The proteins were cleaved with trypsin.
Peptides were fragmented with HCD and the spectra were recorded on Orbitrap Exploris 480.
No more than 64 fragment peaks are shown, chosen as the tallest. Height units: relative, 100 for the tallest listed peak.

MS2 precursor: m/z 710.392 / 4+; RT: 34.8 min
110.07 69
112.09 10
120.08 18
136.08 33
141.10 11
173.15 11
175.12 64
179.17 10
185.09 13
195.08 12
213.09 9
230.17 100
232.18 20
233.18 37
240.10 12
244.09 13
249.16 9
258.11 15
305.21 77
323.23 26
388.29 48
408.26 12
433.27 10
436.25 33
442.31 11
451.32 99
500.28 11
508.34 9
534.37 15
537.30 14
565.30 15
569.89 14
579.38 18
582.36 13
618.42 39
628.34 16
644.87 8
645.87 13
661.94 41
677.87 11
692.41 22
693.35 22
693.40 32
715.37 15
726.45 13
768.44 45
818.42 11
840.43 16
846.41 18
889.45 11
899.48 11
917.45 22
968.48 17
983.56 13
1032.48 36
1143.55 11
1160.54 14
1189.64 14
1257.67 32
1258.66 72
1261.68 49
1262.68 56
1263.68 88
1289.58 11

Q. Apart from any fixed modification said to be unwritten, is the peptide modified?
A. Yes, a TMTpro tag on K19 and a TMTpro tag on K20.

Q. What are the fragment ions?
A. 451.32 is y1, 305.21 is tag ion, 661.94 is y7^2, 618.42 is y6^2, 1032.48 is b9, 917.45 is b8, 846.41 is b7, 628.34 is b5, 715.37 is b6, 534.37 is y4^2, 569.89 is y5^2, 1160.54 is b10, 1289.58 is b11, 442.31 is y2^2, 500.28 is b4, 889.45 is a8, 818.42 is a7, 112.09 is imm R-NH3

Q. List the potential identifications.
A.
1. TRELQSMADQEQVSPAAIK[+304.2071]K[+304.2071]: confident

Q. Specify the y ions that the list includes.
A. y1, y2, y4, y5, y6 and y7.

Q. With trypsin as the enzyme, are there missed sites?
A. 2, located after R2 and K19.

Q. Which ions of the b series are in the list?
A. b4, b5, b6, b7, b8, b9, b10 and b11.

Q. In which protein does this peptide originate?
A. Pyrroline-5-carboxylate reductase 1, mitochondrial (PYCR1, P32322), residues 265 to 284.